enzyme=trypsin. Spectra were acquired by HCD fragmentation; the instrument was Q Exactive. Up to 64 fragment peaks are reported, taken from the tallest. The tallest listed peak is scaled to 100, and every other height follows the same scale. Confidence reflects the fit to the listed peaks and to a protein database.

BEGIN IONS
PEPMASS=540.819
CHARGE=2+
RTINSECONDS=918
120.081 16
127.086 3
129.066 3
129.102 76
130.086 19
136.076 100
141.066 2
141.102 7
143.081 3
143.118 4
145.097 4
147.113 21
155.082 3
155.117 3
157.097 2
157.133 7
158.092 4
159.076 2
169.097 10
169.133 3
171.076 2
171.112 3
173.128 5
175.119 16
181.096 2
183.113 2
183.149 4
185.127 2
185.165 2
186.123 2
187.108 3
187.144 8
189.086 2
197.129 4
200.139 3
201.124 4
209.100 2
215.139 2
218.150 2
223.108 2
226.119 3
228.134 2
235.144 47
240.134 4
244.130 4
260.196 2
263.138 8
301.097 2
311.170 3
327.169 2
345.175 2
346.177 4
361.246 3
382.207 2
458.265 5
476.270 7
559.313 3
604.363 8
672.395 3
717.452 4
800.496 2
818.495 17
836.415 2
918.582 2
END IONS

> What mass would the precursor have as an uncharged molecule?
Subtract 1.00728 from the m/z and multiply the result by 2: 1079.623 Da.

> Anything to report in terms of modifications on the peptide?
None.

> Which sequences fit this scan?
YVTLKDTIK
Posterior probability: 99%

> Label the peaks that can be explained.
imm(Y) (136.076); y1-H2O+ (129.102); a2+ (235.144); y1+ (147.113); y1-NH3+ (130.086); y7+ (818.495); y5+ (604.363); int(TL-CO) (187.144); b2+ (263.138); y4+ (476.270); int(VT-CO) (173.128); y4-H2O+ (458.265); y6+ (717.452); b3-H2O+ (346.177); int(VT) (201.124); int(KD) (244.130); int(TL-H2O) (197.129); y3+ (361.246); int(VT-H2O) (183.113); int(KDT) (345.175); int(TL) (215.139); y2+ (260.196)

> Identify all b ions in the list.
b2.

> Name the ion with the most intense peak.
The ion imm(Y) accounts for m/z 136.076: the immonium ion of tyrosine.